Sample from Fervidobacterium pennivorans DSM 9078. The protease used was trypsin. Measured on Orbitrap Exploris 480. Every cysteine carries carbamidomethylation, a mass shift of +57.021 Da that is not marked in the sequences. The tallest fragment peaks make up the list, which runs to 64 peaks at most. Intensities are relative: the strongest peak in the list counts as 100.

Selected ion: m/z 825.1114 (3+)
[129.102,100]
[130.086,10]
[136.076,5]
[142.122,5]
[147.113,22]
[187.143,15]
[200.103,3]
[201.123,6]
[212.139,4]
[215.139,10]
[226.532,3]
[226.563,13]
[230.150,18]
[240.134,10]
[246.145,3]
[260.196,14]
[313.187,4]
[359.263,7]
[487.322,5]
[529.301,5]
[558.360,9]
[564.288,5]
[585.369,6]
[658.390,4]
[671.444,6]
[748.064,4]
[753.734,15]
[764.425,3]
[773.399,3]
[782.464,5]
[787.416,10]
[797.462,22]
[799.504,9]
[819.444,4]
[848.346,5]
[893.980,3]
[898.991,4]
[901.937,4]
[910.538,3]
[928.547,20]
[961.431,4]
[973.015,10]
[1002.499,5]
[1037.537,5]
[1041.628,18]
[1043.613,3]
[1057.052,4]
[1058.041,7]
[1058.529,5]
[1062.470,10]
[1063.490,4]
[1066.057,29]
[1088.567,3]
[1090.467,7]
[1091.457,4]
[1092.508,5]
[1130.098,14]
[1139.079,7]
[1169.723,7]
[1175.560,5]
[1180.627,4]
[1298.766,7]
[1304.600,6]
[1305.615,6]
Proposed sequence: ITKGEGTMEDIEKLEQLAQVIK (very high, 99%)
Mods: none
Calculated mass: 2472.3145 Da
Error: -0.9 ppm
Source protein: NADH:ubiquinone oxidoreductase, NADH-binding (51 kD) subunit (Ferpe_1118, H9UCH6)
Taxon: Fervidobacterium pennivorans
Measured neutral mass: 2472.312 Da
Identified fragments:
y1-18: 129.102
y19^2: 1066.057
y1: 147.113
y8: 928.547
internal TK: 230.150
y9: 1041.628
a2: 187.143
y20^3: 753.734
y2: 260.196
y20^2: 1130.098
b2: 215.139
y1-17: 130.086
y21^3: 787.416
y17^2: 973.015
b10: 1062.470
y5: 558.360
y7: 799.504
y10: 1169.723
b19^2: 1058.041
y11: 1298.766
y3: 359.263
y6: 671.444
b12+i: 1305.615
b12: 1304.600
y10^2: 585.369
y18^2: 1037.537
b5: 529.301
y4: 487.322
b11: 1175.560
b16^2: 901.937
prec-17^3: 819.444
y21^2: 1180.627
internal TK-18: 212.139
internal QLA: 313.187
y19-18^2: 1057.052
y15^2: 893.980
y8-18: 910.538
internal AQ: 200.103
b14^2: 773.399